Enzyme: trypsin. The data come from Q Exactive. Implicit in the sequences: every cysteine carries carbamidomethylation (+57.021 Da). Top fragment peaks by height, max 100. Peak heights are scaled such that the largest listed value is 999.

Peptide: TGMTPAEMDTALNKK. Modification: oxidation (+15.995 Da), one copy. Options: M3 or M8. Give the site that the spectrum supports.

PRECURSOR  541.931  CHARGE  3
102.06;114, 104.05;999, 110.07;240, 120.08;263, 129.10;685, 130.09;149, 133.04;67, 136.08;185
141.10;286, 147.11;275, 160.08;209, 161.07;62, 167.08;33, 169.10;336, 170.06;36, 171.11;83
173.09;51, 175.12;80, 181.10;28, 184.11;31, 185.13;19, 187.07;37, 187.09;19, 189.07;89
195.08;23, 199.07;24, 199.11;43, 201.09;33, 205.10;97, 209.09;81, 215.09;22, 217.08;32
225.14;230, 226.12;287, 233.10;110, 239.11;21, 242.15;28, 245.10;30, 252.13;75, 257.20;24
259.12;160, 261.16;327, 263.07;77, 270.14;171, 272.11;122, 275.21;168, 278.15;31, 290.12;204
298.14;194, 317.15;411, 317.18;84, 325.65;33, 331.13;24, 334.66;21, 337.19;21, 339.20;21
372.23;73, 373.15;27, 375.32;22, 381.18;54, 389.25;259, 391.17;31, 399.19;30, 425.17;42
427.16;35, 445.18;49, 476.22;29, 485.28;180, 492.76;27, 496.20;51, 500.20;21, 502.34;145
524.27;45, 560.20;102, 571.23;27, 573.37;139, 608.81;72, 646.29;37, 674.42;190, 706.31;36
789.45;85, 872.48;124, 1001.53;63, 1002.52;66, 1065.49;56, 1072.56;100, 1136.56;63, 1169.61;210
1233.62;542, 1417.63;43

Checked against b3 at 290.12, y10 at 1136.56 and y11 at 1233.62: M8 fits, no fit for M3. The modification is assigned to M8: TGMTPAEM[Oxidation]DTALNKK.

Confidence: firm
Identified fragments: Imm-M 104.05, y1-H2O 129.10, y11 1233.62, y1 147.11, y3 389.25, b3 290.12, int(PAE) 298.14, y6 674.42, int(TPA) 270.14, y2 275.21, y1-NH3 130.09, y4 502.34, y5 573.37, b3-H2O 272.11, Imm-E 102.06, int(PAEM[Oxidation]D) 560.20, y10-CH4SO 1072.56, y7 789.45, int(TPA-H2O) 252.13, y3-NH3 372.23, y9-CH4SO 1001.53, y10 1136.56, int(PAEM[Oxidation]) 445.18, y9-H2O 2+ 524.27, b4 391.17, int(TPAE) 399.19, b4-H2O 373.15, y2-H2O 257.20